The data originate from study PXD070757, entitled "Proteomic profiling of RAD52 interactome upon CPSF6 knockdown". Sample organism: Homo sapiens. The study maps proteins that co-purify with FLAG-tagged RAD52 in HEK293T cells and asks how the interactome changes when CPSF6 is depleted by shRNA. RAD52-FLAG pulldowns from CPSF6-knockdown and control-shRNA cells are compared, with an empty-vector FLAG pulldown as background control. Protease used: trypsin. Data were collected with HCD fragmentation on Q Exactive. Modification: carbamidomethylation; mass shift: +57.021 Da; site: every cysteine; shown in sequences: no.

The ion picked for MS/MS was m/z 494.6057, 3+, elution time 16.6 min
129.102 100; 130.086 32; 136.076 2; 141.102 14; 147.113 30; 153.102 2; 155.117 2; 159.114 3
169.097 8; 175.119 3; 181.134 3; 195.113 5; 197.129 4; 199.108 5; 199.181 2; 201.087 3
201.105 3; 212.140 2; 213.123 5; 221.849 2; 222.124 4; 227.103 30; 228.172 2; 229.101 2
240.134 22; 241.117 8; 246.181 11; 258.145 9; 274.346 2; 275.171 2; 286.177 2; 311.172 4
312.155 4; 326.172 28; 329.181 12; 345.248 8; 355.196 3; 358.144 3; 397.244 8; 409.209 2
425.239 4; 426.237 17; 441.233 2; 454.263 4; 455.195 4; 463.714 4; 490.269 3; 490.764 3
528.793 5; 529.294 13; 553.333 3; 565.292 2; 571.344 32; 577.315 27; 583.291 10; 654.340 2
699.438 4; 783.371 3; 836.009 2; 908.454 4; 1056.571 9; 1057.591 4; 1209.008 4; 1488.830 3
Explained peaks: {"147.11": "y1 +K", "246.18": "y2 +V", "345.25": "y3 +V", "571.34": "y5 +PE", "286.18": "y5^2", "699.44": "y6 +K", "1056.57": "y9 +PME", "528.79": "y9^2", "577.32": "y10^2 +P", "258.15": "b2 +KE", "329.18": "b3 +A", "426.24": "b4 +P", "783.37": "b7 +PME", "129.10": "y1-H2O", "130.09": "y1-NH3", "228.17": "y2-H2O", "553.33": "y5-H2O", "240.13": "b2-H2O", "241.12": "b2-NH3", "311.17": "b3-H2O", "312.16": "b3-NH3", "409.21": "b4-NH3", "141.10": "AP-CO internal", "169.10": "AP internal", "195.11": "PP internal", "199.11": "PE-CO internal", "201.09": "EA internal", "201.11": "PM-CO internal", "227.10": "PE internal", "229.10": "PM internal", "326.17": "PEV internal", "355.20": "EKP internal", "358.14": "PME internal", "425.24": "PEVV internal", "454.26": "KPEV internal", "455.20": "PPME internal", "583.29": "PPMEK internal"}
Possible identities:
* KEAPPMEKPEVVK 99%
Mods: none | Molecular formula: C66H112N16O20S | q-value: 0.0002 | Organism: Homo sapiens | Measured neutral mass: 1480.795 Da